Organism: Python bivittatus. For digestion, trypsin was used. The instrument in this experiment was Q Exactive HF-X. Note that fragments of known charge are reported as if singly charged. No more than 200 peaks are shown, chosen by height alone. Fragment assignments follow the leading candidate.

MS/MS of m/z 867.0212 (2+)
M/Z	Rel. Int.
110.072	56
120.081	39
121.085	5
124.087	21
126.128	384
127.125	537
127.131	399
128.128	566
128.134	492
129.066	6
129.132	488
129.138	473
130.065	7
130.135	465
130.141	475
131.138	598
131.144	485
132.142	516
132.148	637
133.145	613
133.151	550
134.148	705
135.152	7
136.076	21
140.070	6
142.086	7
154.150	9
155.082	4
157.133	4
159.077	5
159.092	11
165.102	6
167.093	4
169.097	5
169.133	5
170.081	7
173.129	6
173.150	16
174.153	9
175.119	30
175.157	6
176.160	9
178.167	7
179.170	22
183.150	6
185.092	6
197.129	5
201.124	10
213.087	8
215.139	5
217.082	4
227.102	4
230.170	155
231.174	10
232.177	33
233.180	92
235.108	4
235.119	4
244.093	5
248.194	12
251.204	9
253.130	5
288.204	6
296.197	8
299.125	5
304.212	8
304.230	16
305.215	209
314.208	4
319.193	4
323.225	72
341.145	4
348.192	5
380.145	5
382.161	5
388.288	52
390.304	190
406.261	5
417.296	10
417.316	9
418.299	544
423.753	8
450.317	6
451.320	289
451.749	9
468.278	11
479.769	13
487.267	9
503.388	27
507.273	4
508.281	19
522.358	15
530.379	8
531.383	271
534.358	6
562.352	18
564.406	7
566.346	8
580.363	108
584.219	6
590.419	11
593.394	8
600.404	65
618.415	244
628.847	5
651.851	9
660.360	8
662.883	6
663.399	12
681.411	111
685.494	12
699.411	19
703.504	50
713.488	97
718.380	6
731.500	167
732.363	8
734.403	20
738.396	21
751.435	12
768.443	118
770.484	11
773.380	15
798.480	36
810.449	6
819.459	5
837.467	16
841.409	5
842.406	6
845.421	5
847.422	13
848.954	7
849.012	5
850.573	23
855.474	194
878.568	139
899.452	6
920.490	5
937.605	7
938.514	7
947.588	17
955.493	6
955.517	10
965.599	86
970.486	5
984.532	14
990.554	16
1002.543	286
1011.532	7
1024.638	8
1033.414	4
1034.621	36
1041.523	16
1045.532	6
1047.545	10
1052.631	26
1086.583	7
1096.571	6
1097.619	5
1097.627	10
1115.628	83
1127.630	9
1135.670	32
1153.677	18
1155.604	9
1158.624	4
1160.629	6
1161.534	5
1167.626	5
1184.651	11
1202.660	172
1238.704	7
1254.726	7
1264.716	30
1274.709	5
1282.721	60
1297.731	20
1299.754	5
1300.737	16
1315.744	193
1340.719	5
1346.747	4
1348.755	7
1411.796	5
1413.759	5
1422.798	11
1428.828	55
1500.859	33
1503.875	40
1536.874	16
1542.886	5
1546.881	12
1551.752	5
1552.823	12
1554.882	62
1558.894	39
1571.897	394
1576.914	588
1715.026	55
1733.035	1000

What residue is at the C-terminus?
Lysine (K).

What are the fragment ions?
451.320 -> y1 +K(+304.21), 580.363 -> y2 +E, 681.411 -> y3 +T, 768.443 -> y4 +S, 855.474 -> y5 +S, 1002.543 -> y6 +F, 1115.628 -> y7 +I, 1202.660 -> y8 +S, 1315.744 -> y9 +I, 418.299 -> b1 +(+304.21)-I, 531.383 -> b2 +I, 618.415 -> b3 +S, 731.500 -> b4 +I, 878.568 -> b5 +F, 965.599 -> b6 +S, 1052.631 -> b7 +S, 1153.677 -> b8 +T, 1282.721 -> b9 +E, 562.352 -> y2-H2O, 663.399 -> y3-H2O, 837.467 -> y5-H2O, 984.532 -> y6-H2O, 1097.619 -> y7-H2O, 1184.651 -> y8-H2O, 1297.731 -> y9-H2O, 600.404 -> b3-H2O, 713.488 -> b4-H2O, 947.588 -> b6-H2O, 1034.621 -> b7-H2O, 1135.670 -> b8-H2O, 1264.716 -> b9-H2O, 390.304 -> a1, 503.388 -> a2, 590.419 -> a3, 703.504 -> a4, 850.573 -> a5, 937.605 -> a6, 1024.638 -> a7, 1254.726 -> a9, 1733.035 -> p, 173.129 -> IS-CO internal, 201.124 -> IS internal, 235.108 -> FS internal, 296.197 -> ISI-H2O internal, 314.208 -> ISI internal, 348.192 -> SIF internal, 120.081 -> F immonium, 305.215 -> tag ion, 126.128 -> reporter, 127.125 -> reporter, 127.131 -> reporter, 128.128 -> reporter, 128.134 -> reporter, 129.132 -> reporter, 129.138 -> reporter, 130.135 -> reporter, 130.141 -> reporter, 131.138 -> reporter, 131.144 -> reporter, 132.142 -> reporter, 132.148 -> reporter, 133.145 -> reporter, 133.151 -> reporter, 134.148 -> reporter, 135.152 -> reporter, 121.085 -> F immonium M+1

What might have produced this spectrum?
{"(+304.21)-IISIFSSTEK(+304.21)": "confident, 99%"}

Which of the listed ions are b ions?
b1, b2, b3, b4, b5, b6, b7, b8 and b9.

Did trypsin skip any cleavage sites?
The peptide contains none.

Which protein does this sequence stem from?
non-specific serine/threonine protein kinase (PAK2, A0A9F5IRM9), residues 53 to 62.

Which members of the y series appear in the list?
y1, y2, y3, y4, y5, y6, y7, y8 and y9.